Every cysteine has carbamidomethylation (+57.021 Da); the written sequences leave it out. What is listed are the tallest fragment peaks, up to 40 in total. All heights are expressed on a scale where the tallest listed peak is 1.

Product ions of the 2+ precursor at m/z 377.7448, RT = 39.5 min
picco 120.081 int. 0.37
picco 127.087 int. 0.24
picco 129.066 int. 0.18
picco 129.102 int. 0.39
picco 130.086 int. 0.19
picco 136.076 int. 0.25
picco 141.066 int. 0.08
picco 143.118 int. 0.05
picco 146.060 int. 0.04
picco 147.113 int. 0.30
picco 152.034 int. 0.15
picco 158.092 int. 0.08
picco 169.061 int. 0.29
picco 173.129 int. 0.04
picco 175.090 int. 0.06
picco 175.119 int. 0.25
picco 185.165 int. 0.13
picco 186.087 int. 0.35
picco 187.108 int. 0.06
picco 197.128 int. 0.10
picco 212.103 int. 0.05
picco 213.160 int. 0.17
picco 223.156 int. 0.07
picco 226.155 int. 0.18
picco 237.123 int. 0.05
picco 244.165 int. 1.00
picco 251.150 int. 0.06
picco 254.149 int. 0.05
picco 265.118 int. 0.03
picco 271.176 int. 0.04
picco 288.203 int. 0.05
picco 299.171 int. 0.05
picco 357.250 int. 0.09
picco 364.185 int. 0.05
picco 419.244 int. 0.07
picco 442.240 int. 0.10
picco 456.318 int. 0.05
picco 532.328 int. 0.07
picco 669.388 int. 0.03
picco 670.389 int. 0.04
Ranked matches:
1. GQIVIPK, high, 99%
Modifications: none | Calculated mass: 753.4749 Da | Bonds covered: 5 of 6 | Source protein: Transcriptional regulator, AbrB family (TDE_0344, Q73QU9) | Organism: Treponema denticola | Order not fixed by the main ion series: G1-Q2
Peak labels: 129.102: y1-H2O | 130.086: y1-NH3 | 147.113: y1 | 158.092: a2 | 169.061: b2-NH3 | 185.165: internal-IV-CO | 186.087: b2 | 213.160: internal-IV | 226.155: y2-H2O | 244.165: y2 | 271.176: a3 | 299.171: b3 | 357.250: y3 | 456.318: y4

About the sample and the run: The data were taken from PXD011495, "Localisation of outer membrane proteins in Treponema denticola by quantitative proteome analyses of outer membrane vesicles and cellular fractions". Taxonomy: Treponema denticola ATCC 35405. Sample conditions: strain: ATCC 35405. The protease used was trypsin. Spectra were acquired on Q Exactive.